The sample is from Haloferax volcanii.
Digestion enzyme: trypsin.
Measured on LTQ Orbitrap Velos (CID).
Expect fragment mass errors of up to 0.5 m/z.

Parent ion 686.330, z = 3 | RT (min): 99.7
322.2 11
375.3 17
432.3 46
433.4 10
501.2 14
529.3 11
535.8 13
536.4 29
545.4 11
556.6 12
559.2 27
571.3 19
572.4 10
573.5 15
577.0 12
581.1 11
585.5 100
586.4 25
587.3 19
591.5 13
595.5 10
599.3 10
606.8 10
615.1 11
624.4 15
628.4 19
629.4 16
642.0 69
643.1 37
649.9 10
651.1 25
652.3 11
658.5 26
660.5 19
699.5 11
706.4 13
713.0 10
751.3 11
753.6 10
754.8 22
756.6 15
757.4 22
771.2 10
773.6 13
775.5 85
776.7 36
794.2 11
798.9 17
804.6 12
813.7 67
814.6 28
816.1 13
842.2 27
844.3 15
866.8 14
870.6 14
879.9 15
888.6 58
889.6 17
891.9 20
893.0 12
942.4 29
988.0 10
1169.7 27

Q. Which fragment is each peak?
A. 375.3 y3 | 432.3 y4 | 545.4 y5 | 660.5 y6 | 775.5 y7 | 888.6 y8 | 559.2 y10++ | 529.3 b5 | 658.5 b6 | 773.6 b7 | 535.8 b10++ | 585.5 b11++ | 642.0 b12++ | 699.5 b13++ | 813.7 b15++ | 891.9 b17++ | 842.2 b16++ or y16-H2O++ | 870.6 b8 or y8-H2O | 1169.7 b11 or y11-H2O | 433.4 y4 13C | 776.7 y7 13C | 889.6 y8 13C

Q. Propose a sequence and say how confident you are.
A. AREGDEDPAEVLDDLGVTR (99%)

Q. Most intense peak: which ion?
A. The identity of the m/z 585.5 peak is b11++: the first 11 residues (AREGDEDPAEV), charge 2+.

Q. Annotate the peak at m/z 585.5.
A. The ion at m/z 585.5 is b11++, corresponding to the first 11 residues (AREGDEDPAEV), charge 2+.